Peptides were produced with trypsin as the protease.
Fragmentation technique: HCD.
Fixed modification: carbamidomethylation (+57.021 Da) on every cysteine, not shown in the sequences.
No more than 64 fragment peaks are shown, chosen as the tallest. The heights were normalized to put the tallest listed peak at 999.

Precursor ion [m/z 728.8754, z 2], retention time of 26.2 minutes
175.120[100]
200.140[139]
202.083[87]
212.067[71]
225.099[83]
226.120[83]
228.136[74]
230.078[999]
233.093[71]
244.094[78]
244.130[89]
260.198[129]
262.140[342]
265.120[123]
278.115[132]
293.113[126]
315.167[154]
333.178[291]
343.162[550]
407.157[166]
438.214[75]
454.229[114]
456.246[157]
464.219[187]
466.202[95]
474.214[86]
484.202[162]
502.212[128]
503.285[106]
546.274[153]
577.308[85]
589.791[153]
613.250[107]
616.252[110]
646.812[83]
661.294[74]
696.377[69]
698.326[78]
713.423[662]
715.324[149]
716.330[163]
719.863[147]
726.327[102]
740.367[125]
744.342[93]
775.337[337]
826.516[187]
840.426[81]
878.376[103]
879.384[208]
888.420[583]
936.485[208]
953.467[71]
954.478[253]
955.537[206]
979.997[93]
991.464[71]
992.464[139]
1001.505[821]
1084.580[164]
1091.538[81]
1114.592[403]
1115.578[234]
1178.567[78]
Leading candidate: DNIIIINNNEER, 0.99
Elemental formula: C60H101N19O23
Calculated mass: 1455.7318 Da
Error: +3.1 ppm
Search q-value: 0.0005
Order not shown by the fragments: D1-N2, N8-E11
Fragment annotation:
  175.120 y1
  661.294 y5
  775.337 y6
  888.420 y7
  1001.505 y8
  1114.592 y9
  230.078 b2
  343.162 b3
  456.246 b4
  212.067 b2-18
  202.083 a2
  315.167 a3
  719.863 p-18^2